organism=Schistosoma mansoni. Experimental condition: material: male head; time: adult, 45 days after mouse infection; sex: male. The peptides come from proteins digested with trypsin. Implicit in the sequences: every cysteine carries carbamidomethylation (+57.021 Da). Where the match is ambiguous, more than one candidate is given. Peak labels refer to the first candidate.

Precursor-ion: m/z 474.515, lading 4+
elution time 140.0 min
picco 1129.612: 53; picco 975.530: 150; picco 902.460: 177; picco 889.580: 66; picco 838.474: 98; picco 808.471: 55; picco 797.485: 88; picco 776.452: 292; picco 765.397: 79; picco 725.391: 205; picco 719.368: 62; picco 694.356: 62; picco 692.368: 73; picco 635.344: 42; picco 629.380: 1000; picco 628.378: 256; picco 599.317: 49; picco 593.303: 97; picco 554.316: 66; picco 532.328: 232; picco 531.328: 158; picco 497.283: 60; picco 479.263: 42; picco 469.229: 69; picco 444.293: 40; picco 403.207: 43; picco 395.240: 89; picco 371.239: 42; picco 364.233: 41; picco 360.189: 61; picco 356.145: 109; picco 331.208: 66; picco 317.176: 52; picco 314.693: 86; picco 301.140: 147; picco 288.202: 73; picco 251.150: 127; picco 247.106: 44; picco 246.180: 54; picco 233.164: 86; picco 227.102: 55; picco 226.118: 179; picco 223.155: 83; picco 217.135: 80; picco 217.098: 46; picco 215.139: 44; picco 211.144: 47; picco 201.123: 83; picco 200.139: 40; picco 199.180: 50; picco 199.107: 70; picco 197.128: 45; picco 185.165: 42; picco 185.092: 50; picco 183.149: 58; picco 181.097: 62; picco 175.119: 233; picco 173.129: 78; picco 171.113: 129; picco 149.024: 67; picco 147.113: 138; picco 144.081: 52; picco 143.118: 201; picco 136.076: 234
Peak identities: y6+ = 725.391; y8+ = 975.530; y1+ = 147.113; y7+ = 838.474; y4+ = 497.283; a2+ = 183.149; y2+ = 246.180; b2+ = 211.144; y8-H2O++ = 479.263
Peptide matches:
  IPQPEELLHIIDNHVK - 90%
Mods: none
Molecular formula: C86H139N23O25
Monoisotopic mass: 1894.0312 Da
Intensity explained: 12%
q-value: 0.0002
Species: Schistosoma mansoni